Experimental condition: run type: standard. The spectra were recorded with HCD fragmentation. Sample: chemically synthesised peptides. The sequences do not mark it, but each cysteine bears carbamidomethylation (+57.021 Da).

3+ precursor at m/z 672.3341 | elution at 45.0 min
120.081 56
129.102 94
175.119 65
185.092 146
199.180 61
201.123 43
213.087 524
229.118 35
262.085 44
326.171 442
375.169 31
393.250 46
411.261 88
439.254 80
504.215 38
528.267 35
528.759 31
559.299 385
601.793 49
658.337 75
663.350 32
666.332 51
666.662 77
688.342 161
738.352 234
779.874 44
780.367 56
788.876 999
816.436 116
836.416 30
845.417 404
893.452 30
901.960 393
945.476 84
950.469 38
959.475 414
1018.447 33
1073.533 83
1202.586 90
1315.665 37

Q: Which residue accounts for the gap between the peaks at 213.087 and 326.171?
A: The step is 113.084; leucine or isoleucine (L/I) has residue mass 113.084 and matches it.

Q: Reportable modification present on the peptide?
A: No, there is none to report.

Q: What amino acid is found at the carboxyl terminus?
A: R, arginine.

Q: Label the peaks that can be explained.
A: y1 (175.119); y4 (559.299); y5 (688.342); y6 (816.436); y7 (945.476); y8 (1073.533); y9 (1202.586); y9^2 (601.793); y10 (1315.665); y10^2 (658.337); y11^2 (738.352); y12^2 (788.876); y13^2 (845.417); y14^2 (901.960); y15^2 (959.475); b2 (213.087); b3 (326.171); b4 (439.254); y8-H2O^2 (528.267); y8-NH3^2 (528.759); y12-H2O^2 (779.874); y12-NH3^2 (780.367); y13-H2O^2 (836.416); y14-NH3^2 (893.452); y15-H2O^2 (950.469); a2 (185.092); a4 (411.261); parent-H2O^3 (666.332); parent-NH3^3 (666.662); internal-DL-CO (201.123); internal-DL (229.118); internal-TC (262.085); internal-ITC (375.169); internal-TCLE (504.215)

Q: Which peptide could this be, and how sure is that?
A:
1. PDLITCLEQEKEPWTR (prob. 99%)

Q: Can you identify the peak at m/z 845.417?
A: m/z 845.417 corresponds to y13^2, i.e. the last 13 residues (ITCLEQEKEPWTR), charge 2+.

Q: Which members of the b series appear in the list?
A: b2, b3 and b4.

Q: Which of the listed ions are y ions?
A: y1, y4, y5, y6, y7, y8, y9, y10, y11, y12, y13, y14 and y15.

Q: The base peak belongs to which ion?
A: The ion at m/z 788.876 is y12^2, corresponding to the last 12 residues (TCLEQEKEPWTR), charge 2+.